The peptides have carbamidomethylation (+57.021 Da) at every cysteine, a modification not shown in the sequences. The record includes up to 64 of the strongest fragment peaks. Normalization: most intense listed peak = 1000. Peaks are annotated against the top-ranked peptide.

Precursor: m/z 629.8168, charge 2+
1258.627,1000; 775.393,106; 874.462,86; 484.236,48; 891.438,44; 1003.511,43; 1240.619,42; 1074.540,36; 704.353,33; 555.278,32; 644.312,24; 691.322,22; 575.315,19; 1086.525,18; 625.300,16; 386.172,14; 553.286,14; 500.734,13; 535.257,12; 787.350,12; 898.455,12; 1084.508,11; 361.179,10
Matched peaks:
361.18  y3 +ADR
575.32  y4 +K[+86.0368]
704.35  y5 +E
775.39  y6 +A
874.46  y7 +V
1003.51  y8 +E
1074.54  y9 +A
484.24  b5
555.28  b6 +A
898.46  b8 +EK[+86.0368]
1084.51  b10 +AD
1258.63  p
Candidate sequences:
1. SPAEVAEK[+86.0368]ADR [0.90]
Cleavages seen: 8 of 10 | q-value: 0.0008 | Organism: Mus musculus

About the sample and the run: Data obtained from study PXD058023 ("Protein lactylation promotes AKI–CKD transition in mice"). The sample derives from Mus musculus. Sample conditions: material: kidney. Protease for the digest: trypsin. The mass spectrometer was timsTOF Pro. Where isotope peaks gave a fragment's charge, it was converted to its singly charged m/z.